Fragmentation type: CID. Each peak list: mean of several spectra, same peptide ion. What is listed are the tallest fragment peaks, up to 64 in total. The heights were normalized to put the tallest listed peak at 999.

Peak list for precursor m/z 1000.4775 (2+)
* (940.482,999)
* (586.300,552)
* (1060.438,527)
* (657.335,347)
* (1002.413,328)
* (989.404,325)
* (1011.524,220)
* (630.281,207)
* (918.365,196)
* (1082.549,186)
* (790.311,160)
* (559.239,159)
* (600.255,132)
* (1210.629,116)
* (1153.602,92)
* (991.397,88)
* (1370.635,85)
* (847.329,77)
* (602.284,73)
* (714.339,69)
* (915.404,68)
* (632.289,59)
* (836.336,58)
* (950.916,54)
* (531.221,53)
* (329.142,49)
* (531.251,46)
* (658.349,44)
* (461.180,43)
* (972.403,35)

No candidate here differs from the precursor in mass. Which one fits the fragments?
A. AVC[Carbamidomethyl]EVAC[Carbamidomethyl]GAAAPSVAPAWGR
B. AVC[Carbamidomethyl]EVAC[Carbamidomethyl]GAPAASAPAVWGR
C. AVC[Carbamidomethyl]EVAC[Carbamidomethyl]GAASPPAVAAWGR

The answer is A. b and y ion matches: 16 for A, 10 for B and 12 for C.

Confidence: 0.99
Matched peaks: a(5) (531.251), b(5) (559.239), y(5) (586.300), a(6) (602.284), b(6) (630.281), y(6) (657.335), y(6) iso1 (658.349), b(7) (790.311), b(8) (847.329), y(18)^2 (915.404), b(9) (918.365), y(9) (940.482), b(10) (989.404), y(10) (1011.524), b(11) (1060.438), y(11) (1082.549), y(12) (1153.602), y(13) (1210.629), y(14) (1370.635)